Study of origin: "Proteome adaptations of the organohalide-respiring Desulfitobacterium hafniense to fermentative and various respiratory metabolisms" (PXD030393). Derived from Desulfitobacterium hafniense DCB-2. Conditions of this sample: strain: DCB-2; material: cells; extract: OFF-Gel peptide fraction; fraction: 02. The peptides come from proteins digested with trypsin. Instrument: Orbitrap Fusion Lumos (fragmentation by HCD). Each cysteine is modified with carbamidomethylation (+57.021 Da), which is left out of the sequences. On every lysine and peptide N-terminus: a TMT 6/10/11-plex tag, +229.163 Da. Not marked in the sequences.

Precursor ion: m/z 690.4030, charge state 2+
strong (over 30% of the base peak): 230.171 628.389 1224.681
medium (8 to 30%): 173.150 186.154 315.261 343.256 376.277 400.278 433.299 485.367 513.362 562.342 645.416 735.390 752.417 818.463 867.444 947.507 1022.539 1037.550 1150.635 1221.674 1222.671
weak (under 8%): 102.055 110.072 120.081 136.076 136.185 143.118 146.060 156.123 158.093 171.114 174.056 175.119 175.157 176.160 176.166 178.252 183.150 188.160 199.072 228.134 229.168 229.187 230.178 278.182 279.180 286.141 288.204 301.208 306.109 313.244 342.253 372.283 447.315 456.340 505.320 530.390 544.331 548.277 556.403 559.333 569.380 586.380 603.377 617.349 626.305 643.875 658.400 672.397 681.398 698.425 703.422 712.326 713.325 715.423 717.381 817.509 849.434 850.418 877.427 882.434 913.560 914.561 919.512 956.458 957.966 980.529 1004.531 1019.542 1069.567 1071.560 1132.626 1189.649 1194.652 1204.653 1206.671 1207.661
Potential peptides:
1. LGIDW(kyn)EGK 90%
Modifications: oxidation to kynurenine on W5
Molecular formula: C57[13C]8H104N12[15N]2O18
Theoretical neutral mass: 1378.7862 Da
Error: +3.8 ppm
Intensity explained: 62%
Cleavages seen: 7 of 7
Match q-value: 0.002
Protein match: Carbon monoxide dehydrogenase (Dhaf_3792, B8FRP8)
Location: 128-135
Stretches of unproven order: none
Interpreted peaks: immonium E 102.06, int GI-CO 143.12, int GI 171.11, whole tag 230.17, int GID 286.14, int DW(kyn) 306.11, a1 315.26, b1 343.26, a2 372.28, y1 376.28, b2 400.28, y2 433.30, a3 485.37, b3 513.36, y3-H2O 544.33, y3 562.34, b4 628.39, parent-H2O++ 681.40, y4-NH3 735.39, y4 752.42, b5 818.46, y5-H2O 849.43, y5-NH3 850.42, y5 867.44, a6 919.51, b6 947.51, y6 980.53, b7 1004.53, y7-H2O 1019.54, y7 1037.55